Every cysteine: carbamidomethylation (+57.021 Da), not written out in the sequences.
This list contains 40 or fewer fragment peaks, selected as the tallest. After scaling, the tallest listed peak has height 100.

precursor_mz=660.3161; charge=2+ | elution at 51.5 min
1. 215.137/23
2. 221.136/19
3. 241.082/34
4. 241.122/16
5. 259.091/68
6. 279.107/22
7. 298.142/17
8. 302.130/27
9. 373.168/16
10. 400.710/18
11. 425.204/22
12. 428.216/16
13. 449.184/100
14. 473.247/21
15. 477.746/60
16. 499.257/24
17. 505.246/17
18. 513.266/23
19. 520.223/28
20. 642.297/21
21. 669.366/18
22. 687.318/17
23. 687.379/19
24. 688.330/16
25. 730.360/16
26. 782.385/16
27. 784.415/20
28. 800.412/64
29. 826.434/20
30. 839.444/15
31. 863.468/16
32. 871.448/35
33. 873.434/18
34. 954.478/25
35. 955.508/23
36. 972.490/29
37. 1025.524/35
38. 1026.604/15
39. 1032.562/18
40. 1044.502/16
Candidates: no reliable match

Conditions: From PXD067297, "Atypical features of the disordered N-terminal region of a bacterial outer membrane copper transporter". Source organism: Caulobacter vibrioides NA1000. Sample conditions: strain: NA1000; medium: PYE. Enzymatic digestion was performed using trypsin. These spectra were measured on timsTOF Pro.